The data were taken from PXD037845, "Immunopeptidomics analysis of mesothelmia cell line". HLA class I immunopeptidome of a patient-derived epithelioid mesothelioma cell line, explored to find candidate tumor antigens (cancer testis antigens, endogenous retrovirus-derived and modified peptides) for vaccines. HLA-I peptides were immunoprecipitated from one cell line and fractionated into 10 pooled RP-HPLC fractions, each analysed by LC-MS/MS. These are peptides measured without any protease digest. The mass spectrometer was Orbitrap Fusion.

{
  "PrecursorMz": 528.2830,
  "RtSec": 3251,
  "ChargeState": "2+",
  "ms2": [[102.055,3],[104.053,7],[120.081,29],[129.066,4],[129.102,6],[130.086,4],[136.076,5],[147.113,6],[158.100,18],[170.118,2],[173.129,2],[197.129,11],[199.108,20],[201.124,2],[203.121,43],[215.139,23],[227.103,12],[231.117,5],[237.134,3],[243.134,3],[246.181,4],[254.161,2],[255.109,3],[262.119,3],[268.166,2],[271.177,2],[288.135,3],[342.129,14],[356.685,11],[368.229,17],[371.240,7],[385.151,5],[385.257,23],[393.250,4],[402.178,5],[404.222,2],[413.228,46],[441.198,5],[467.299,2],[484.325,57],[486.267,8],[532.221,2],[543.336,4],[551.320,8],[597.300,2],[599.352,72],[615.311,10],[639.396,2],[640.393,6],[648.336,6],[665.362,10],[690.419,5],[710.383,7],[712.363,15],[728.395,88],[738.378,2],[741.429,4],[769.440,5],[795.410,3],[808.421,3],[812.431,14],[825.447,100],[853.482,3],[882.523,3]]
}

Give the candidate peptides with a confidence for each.
MVPEDVPRL (0.99)

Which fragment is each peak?
102.055 -> immonium E, 104.053 -> immonium M, 197.129 -> VP internal, 199.108 -> PE-CO internal, 203.121 -> a2, 227.103 -> PE internal, 231.117 -> b2, 254.161 -> PR internal, 271.177 -> y2-NH3, 342.129 -> PED internal, 368.229 -> y3-NH3, 385.257 -> y3, 404.222 -> y7-H2O++, 413.228 -> y7++, 441.198 -> VPED internal, 467.299 -> y4-NH3, 484.325 -> y4, 599.352 -> y5, 710.383 -> y6-H2O, 728.395 -> y6, 808.421 -> y7-NH3, 825.447 -> y7